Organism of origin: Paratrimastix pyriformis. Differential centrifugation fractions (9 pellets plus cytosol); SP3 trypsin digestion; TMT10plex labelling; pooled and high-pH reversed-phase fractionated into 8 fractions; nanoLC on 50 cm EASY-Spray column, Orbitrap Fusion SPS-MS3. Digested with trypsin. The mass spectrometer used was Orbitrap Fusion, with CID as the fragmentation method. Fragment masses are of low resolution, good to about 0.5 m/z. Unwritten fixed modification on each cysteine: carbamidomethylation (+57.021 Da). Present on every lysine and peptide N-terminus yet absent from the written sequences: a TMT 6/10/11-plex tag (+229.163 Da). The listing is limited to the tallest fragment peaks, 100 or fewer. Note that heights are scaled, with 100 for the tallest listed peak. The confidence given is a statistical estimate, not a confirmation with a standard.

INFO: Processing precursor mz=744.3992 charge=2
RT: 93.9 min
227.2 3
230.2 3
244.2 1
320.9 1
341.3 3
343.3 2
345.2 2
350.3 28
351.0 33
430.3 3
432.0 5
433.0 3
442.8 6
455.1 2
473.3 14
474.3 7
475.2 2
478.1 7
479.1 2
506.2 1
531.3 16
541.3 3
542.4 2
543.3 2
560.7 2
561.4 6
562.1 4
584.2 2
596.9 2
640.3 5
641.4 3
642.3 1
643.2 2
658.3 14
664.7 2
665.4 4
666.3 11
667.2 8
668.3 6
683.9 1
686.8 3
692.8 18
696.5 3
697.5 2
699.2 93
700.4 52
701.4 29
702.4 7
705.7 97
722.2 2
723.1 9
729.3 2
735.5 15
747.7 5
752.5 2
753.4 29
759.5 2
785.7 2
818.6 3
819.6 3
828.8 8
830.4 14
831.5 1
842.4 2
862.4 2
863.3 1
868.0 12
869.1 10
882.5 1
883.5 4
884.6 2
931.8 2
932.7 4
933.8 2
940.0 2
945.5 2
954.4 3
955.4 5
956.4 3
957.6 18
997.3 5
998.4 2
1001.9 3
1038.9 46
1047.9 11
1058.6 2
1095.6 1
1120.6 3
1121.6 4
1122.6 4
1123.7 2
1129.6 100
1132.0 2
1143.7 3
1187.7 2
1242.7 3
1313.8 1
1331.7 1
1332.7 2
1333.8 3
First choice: AELDALDGEVAR (highly likely, 90%)
Modified residues: only the fixed ones | Elemental formula: C60[13C]4H107N16[15N]O23 | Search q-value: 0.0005 | Taxon: Paratrimastix pyriformis | Neutral mass: 1486.784 Da
Peak identities: 345.2: y3, 474.3: y4, 531.3: y5, 830.4: y8, 473.3: y9++, 1058.6: y10, 430.3: b2, 543.3: b3, 658.3: b4, 729.3: b5, 842.4: b6, 957.6: b7, 1242.7: b10, 640.3: b4-H2O, 735.5: prec-H2O++, 475.2: y4 isotope, 831.5: y8 isotope